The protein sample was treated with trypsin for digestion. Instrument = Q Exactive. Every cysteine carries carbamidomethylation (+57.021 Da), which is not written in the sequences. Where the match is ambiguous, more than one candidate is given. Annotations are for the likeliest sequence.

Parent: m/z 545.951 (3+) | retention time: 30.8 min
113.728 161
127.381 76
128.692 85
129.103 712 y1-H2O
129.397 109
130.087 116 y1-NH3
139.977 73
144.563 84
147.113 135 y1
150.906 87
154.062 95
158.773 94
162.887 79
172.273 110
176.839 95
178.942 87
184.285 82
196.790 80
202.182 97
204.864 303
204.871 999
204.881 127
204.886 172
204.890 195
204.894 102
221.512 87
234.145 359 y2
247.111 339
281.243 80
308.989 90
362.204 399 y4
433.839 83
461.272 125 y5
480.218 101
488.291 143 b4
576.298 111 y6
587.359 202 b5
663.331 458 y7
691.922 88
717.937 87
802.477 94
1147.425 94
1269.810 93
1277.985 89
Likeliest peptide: KIVM[Oxidation]VSNGQSDVGASK, probability 0.99
Modified residues: oxidation on M4
Elemental formula: C67H118N20O25S
Calculated monoisotopic mass: 1634.8298 Da
Matched intensity: 37%
Cleavages seen: 8 of 15
Observed mass: 1634.831 Da
Order not shown by the fragments: K1-M4, S6-Q9, G13-A14